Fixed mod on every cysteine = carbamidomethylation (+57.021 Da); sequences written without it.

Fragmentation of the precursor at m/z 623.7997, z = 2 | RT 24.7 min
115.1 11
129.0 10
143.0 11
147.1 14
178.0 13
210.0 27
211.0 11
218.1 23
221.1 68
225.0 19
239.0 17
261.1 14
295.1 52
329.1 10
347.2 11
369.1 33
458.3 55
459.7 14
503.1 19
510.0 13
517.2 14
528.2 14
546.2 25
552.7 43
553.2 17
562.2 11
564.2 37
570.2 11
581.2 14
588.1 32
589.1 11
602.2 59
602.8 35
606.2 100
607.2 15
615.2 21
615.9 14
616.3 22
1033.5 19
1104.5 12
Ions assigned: y1 +K (147.1), y2 +A (218.1), y3 +E (347.2), y6 +GPD (616.3), y9^2+ +SSK (459.7), y10 +D (1033.5), y10^2+ (517.2), y11 +A (1104.5), y11^2+ (552.7), b1 +(carb)-V (143.0), b3 +AD (329.1), b5 +SS (503.1), y1-H2O (129.0), a1 (115.1)
Top candidate: (carb)-VADSSKGPDEAK
Confidence: 90%
PTMs: carbamylation on the N-terminus; Calculated monoisotopic mass: 1245.5837 Da; Precursor mass error: +0.9 ppm; Share of listed intensity explained: 24%; Protein match: Heterogeneous nuclear ribonucleoprotein Q (SYNCRIP, O60506); Location: 112-123; Organism: Homo sapiens; Observed mass: 1245.585 Da; Order not shown by the fragments: G7-D9

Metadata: Organism of origin: Homo sapiens. Digestion was done with trypsin. MS2 spectra: HCD, acquired on Orbitrap Fusion Lumos. The fragment scans are low resolution (about ±0.5 m/z).